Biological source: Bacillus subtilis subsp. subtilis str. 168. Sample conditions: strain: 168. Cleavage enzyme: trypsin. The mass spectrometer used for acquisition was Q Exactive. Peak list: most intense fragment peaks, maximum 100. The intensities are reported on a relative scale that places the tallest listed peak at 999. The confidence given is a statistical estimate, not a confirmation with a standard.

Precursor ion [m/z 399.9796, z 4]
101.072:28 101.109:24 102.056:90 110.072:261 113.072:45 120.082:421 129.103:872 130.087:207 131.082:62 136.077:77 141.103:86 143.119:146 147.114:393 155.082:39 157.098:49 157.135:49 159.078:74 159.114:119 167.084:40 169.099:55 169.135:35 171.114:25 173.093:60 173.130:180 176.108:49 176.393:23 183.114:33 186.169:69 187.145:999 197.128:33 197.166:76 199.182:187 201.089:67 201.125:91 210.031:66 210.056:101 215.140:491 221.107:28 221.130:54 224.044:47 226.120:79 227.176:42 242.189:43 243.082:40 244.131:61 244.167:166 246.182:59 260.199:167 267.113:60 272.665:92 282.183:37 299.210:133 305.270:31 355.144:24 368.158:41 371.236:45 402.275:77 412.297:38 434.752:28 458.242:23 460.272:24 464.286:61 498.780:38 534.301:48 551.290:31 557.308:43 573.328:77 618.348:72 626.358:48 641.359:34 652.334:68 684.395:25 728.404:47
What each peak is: 129.103 [y1-H2O]; 147.114 [y1]; 110.072 [imm(H)]; 130.087 [y1-NH3]; 260.199 [y2]; 299.210 [b3]; 102.056 [imm(E)]; 141.103 [b3-H2O++]; 618.348 [y6]; 371.236 [y3-H2O]; 242.189 [b2]; 412.297 [b4]; 282.183 [b3-NH3]; 434.752 [y8++]; 101.109 [a1]
Match: KLGLSTEHIGTAELK (prob. 0.99)
Mods: none
Molecular formula: C70H121N19O23
Explained intensity: 32%
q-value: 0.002
Residues the ladder does not order: K1-L2, S5-E7, H8-I9, G10-E13